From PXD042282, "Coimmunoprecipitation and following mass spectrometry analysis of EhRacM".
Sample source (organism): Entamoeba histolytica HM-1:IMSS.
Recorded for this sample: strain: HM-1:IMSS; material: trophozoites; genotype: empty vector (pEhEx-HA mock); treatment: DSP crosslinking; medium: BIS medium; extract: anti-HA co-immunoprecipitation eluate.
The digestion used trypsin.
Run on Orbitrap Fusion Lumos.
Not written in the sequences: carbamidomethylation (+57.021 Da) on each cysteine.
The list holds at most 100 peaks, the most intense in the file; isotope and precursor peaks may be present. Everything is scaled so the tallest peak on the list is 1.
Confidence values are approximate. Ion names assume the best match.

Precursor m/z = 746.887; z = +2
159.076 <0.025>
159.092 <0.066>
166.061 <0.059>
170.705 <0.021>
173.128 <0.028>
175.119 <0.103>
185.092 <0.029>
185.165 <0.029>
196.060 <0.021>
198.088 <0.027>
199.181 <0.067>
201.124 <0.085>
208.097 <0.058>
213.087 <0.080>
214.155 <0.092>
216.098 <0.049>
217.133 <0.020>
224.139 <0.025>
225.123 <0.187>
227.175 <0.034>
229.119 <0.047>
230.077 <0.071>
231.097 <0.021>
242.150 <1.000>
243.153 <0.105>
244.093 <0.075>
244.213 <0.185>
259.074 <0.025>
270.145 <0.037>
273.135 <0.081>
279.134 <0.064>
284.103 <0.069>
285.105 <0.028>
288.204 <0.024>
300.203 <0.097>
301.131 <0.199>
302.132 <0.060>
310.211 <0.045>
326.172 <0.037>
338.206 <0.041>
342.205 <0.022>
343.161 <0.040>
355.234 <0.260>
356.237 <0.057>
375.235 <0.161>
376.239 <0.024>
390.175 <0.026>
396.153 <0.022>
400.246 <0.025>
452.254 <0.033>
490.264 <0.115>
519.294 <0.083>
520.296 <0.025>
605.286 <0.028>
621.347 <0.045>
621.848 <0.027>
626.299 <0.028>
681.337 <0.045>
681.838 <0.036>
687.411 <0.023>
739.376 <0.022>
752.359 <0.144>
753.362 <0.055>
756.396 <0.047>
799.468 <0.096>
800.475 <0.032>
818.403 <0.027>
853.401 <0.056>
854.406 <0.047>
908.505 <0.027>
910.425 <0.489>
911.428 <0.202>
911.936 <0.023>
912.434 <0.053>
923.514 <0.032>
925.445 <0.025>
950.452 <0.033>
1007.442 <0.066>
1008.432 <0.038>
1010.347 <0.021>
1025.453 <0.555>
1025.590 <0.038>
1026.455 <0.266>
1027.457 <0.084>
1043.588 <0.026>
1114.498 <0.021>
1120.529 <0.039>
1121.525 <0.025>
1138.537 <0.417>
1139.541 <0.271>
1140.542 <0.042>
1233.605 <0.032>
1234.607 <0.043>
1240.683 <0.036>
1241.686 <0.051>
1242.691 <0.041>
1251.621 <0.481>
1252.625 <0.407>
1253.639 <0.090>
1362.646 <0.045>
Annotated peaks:
m/z 175.119: y1+
m/z 288.204: y2+
m/z 375.235: y3+
m/z 490.264: y4+
m/z 605.286: y5+
m/z 752.359: y6+
m/z 853.401: y7+
m/z 910.425: y8+
m/z 1025.453: y9+
m/z 1138.537: y10+
m/z 1251.621: y11+
m/z 242.150: b2+
m/z 355.234: b3+
m/z 1007.442: y9-H2O+
m/z 1008.432: y9-NH3+
m/z 1120.529: y10-H2O+
m/z 1233.605: y11-H2O+
m/z 1362.646: y12-NH3+
m/z 681.337: y12-H2O++
m/z 224.139: b2-H2O+
m/z 225.123: b2-NH3+
m/z 338.206: b3-NH3+
m/z 214.155: a2+
m/z 159.076: GT internal
m/z 173.128: SL-CO internal
m/z 199.181: LL-CO internal
m/z 201.124: SL internal
m/z 227.175: LL internal
m/z 229.119: LD internal
m/z 342.205: LLD internal
m/z 243.153: b2+ 13C
m/z 356.237: b3+ 13C
m/z 376.239: y3+ 13C
m/z 681.838: y12-H2O++ 13C
m/z 753.362: y6+ 13C
m/z 854.406: y7+ 13C
m/z 911.428: y8+ 13C
m/z 912.434: y8+ 13C2
m/z 1026.455: y9+ 13C
m/z 1027.457: y9+ 13C2
m/z 1121.525: y10-H2O+ 13C
m/z 1139.541: y10+ 13C
m/z 1140.542: y10+ 13C2
m/z 1234.607: y11-H2O+ 13C
m/z 1252.625: y11+ 13C
m/z 1253.639: y11+ 13C2
Best candidate: LQLLDGTFDDSLR
Probability correct: 99%
Competing matches: none
Mods: none | Formula: C65H105N17O23 | Theoretical neutral mass: 1491.7569 Da | Bond coverage: 11 of 12 | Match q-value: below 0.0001 | Source protein: Transmembrane protein (EHI_153160, C4LSA8) | Protein positions: 283-295 | Taxon: Entamoeba histolytica | Neutral mass: 1491.759 Da